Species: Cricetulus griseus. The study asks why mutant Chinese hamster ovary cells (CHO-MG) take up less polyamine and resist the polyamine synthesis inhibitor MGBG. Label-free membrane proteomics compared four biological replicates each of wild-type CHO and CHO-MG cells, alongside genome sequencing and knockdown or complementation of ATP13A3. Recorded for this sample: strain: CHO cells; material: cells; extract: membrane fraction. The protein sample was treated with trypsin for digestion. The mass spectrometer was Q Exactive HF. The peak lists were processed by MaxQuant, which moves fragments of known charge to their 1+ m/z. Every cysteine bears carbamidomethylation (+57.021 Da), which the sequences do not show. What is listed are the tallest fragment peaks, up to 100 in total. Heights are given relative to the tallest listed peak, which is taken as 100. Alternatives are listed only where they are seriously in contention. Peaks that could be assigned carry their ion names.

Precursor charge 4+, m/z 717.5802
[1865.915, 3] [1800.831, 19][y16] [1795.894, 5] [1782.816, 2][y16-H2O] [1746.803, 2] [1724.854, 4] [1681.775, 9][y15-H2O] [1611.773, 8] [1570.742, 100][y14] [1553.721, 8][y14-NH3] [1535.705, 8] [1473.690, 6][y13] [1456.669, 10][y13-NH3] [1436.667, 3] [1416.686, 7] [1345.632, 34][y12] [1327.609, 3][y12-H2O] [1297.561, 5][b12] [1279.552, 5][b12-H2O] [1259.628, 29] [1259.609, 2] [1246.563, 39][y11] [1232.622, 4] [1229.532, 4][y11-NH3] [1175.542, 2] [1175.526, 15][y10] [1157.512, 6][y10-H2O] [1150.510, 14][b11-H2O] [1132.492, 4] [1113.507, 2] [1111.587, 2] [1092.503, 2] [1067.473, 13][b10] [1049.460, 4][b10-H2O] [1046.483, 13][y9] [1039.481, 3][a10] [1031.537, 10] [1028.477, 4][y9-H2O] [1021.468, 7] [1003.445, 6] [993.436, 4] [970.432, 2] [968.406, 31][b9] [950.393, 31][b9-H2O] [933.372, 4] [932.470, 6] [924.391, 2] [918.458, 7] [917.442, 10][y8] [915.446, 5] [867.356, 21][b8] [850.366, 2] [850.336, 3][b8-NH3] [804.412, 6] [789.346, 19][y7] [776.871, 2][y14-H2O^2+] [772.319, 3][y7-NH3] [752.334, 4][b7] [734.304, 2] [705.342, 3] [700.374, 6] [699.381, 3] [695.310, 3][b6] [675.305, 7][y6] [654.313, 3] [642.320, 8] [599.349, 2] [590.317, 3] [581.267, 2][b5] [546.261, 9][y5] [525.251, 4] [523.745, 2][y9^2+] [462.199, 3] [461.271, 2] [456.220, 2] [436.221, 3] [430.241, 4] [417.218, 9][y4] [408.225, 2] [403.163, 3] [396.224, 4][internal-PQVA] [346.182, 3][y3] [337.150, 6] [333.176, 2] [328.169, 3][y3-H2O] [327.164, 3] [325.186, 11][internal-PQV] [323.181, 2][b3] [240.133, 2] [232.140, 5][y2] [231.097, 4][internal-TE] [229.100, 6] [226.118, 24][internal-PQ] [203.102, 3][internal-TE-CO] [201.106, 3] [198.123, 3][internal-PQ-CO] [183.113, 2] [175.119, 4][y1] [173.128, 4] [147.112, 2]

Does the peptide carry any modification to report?
The answer is no.

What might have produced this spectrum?
KGHEENGDTVTEPQVAEEKNEEANGR
P(correct): 99%

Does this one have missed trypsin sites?
missed=2; after K1 and K19.

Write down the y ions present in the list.
y1, y2, y3, y4, y5, y6, y7, y8, y9, y10, y11, y12, y13, y14 and y16.